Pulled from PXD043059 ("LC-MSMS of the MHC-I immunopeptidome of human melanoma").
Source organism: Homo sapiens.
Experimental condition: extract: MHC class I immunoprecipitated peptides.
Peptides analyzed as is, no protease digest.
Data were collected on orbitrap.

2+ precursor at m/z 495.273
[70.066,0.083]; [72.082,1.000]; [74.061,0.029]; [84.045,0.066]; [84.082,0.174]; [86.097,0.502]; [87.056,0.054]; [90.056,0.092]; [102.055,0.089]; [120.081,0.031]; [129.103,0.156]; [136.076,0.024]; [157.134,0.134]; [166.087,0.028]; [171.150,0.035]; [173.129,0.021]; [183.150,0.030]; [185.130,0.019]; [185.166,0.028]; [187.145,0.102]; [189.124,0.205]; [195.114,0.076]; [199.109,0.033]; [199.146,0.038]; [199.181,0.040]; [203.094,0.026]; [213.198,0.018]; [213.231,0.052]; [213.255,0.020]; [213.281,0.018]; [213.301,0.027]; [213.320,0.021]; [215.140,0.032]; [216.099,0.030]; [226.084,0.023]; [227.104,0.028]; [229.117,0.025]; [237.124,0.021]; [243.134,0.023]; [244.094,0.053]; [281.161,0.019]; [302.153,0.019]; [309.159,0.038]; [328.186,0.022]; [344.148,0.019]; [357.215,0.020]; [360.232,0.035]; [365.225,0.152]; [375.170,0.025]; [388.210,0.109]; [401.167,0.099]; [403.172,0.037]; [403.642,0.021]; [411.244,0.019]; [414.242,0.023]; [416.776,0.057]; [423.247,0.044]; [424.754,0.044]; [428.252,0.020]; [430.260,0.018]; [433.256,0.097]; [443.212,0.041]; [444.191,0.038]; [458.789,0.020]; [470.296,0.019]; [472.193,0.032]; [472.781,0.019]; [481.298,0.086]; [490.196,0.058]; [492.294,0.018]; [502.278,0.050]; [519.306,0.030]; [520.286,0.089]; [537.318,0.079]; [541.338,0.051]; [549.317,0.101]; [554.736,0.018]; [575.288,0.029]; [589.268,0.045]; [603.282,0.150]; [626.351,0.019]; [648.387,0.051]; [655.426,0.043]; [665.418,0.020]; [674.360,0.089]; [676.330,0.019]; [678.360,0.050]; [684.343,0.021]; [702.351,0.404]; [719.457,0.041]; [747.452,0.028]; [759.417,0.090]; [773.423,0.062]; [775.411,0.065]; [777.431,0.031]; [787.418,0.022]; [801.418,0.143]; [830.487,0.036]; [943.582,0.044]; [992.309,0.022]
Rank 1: KMDDIVVVA
Match confidence: confident, 99%
Elemental formula: C43H76N10O14S; Intensity explained: 45%; Cleavages seen: 6 of 8; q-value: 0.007; Taxon: Homo sapiens; Precursor neutral mass: 988.531 Da
Explained peaks:
72.082 → imm. V
84.082 → imm. K-NH3
86.097 → imm. L/I
90.056 → y1
189.124 → y2
328.186 → internal DIV
344.148 → internal DDI
375.170 → b3
443.212 → internal DDIV
490.196 → b4
575.288 → a5
603.282 → b5
674.360 → a6
684.343 → b6-H2O
702.351 → b6
773.423 → a7
801.418 → b7